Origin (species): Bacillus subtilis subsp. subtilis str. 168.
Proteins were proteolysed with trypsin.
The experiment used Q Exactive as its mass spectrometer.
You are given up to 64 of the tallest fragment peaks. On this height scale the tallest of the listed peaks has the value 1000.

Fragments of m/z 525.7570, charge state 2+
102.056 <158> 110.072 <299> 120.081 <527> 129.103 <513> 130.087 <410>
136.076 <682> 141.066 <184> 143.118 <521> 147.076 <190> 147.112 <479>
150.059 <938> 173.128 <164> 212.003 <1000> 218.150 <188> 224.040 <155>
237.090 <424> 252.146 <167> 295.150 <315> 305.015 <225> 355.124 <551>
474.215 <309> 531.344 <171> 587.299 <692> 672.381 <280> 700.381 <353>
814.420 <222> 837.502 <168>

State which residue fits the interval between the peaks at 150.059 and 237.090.
Delta = 87.031; match: serine (S) (residue mass 87.032).

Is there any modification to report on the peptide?
No modifications to list.

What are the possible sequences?
GRMEILNSM, 0.99

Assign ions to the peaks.
150.059 is y1, 237.090 is y2, 474.215 is b4, 587.299 is b5, 700.381 is b6, 814.420 is b7, 102.056 is imm. E

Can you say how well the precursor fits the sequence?
m/z (calc) = 525.7572; error = -0.3 ppm.